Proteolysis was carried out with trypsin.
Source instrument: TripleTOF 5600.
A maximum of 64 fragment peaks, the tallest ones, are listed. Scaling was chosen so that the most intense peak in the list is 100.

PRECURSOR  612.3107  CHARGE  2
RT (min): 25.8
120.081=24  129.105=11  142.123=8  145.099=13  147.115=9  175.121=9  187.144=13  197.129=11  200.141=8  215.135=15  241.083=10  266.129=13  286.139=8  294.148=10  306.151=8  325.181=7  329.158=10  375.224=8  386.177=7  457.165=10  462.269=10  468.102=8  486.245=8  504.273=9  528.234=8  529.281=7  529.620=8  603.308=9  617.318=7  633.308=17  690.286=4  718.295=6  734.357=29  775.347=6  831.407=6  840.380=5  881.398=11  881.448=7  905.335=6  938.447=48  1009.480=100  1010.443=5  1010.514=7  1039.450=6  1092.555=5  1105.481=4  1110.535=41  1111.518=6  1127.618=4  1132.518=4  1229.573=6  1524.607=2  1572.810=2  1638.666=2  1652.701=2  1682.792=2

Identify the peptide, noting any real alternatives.
1) ITAGFTEEDLK (confidence 99%)

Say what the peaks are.
120.081: immonium F | 147.115: y1 | 187.144: a2 | 197.129: b2-H2O | 215.135: b2 | 375.224: y3 | 504.273: y4 | 603.308: parent-H2O²⁺ | 633.308: y5 | 734.357: y6 | 938.447: y8 | 1009.480: y9 | 1110.535: y10

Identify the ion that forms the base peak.
Assignment for m/z 1009.480: y9, i.e. the last 9 residues (AGFTEEDLK), charge 1+.

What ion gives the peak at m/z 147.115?
What appears at m/z 147.115 is y1, namely the last residue (K), charge 1+.

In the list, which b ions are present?
b2.